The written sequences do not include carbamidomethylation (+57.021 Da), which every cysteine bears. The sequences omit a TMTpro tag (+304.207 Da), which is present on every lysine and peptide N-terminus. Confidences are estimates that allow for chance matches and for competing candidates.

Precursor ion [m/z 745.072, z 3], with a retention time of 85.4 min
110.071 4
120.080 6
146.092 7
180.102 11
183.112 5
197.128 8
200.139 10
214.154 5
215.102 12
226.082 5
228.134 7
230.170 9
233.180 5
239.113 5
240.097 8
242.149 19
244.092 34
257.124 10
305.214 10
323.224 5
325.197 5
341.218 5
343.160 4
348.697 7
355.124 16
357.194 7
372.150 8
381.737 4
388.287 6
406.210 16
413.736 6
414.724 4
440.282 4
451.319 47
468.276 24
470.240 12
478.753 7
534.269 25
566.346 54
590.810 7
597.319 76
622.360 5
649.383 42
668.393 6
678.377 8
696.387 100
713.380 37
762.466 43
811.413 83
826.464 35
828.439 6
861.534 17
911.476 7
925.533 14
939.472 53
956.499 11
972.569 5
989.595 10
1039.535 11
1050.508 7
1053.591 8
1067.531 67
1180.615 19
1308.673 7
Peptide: YEVDQQIQVLM[Oxidation]DK (99%)
Molecular formula: C86[13C]14H163N19[15N]4O31S
Calculated mass: 2232.1957 Da
Backbone bonds with an ion: 12 of 12
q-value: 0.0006
Source protein: Apolipoprotein B-100 (APOB, P04114)
Protein's organism: Homo sapiens
Neutral mass: 2232.194 Da
Fragment annotation:
200.139 internal QV-28
214.154 internal QI-28
215.102 internal VD
228.134 internal QV
242.149 internal QI
244.092 internal DQ
257.124 internal QQ
305.214 cleaved tag
325.197 y3-64^2+
341.218 internal IQV
343.160 internal VDQ
357.194 y3^2+
372.150 internal DQQ
381.737 y4-64^2+
413.736 y4^2+
440.282 a1
451.319 y1
468.276 b1
566.346 y2
597.319 b2
649.383 y3-64
668.393 a3
678.377 b3-18
696.387 b3
713.380 y3
762.466 y4-64
811.413 b4
826.464 y4
861.534 y5-64
911.476 a5
925.533 y5
939.472 b5
989.595 y6-64
1039.535 a6
1050.508 b6-17
1053.591 y6
1067.531 b6
1180.615 b7
1308.673 b8

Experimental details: Source species: Homo sapiens. Digestion: trypsin. The spectra come from Orbitrap Exploris 480, and fragmentation was by HCD.